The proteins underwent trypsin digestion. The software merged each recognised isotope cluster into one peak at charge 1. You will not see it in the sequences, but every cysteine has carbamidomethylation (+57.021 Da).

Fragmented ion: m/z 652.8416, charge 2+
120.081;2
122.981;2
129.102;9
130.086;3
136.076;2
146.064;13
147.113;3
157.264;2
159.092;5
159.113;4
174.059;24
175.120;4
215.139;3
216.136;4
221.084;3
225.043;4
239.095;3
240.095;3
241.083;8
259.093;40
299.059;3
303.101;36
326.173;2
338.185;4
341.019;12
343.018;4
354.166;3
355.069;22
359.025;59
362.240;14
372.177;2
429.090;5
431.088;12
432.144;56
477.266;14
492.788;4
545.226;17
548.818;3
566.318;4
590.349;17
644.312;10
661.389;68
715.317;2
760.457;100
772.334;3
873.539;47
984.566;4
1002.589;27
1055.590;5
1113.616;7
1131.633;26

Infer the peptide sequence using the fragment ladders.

The precursor's neutral mass is 1303.669 Da, given m/z 652.8416 and charge 2+.

Beginning at water plus a proton (19.018), read the y ions from the C-terminus:
y1 147.113: +128.095 = K
y3 362.240: +215.127 = a mass that would fit K + S
y4 477.266: +115.026 = D
y5 590.349: +113.083 = L/I
y6 661.389: +71.040 = A
y7 760.457: +99.068 = V
y8 873.539: +113.082 = L/I
y9 1002.589: +129.050 = E
y10 1131.633: +129.044 = E
From the last y ion to the whole peptide (MH+): 173.04 = M with the terminal +42.01

b ladder, read from the N-terminal end, beginning with a proton (1.007):
b1 174.059: +173.052 = M with the terminal +42.01
b2 303.101: +129.042 = E
b3 432.144: +129.043 = E
b4 545.226: +113.082 = L/I

Result: [+42.0106]-MEELVALD[215.127]K, incomplete where a mass is shown. L is written for L/I.

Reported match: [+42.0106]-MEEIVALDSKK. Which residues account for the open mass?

215.127 = SK (calculated 215.127)
Whole peptide: calculated 1303.669 Da, measured 1303.669.

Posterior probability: 0.99
Fragment ions:
y_1-18	129.102
y_1-17	130.086
a_1	146.064
y_1	147.113
b_1	174.059
internal SK	216.136
internal EE-18	241.083
internal EE	259.093
b_2	303.101
internal EEI-18	354.166
y_3	362.240
internal EEI	372.177
b_3	432.144
y_4	477.266
y_9-18^2	492.788
b_4	545.226
y_10^2	566.318
y_5	590.349
y_6	661.389
y_7	760.457
y_8	873.539
y_9-18	984.566
y_9	1002.589
y_10-18	1113.616
y_10	1131.633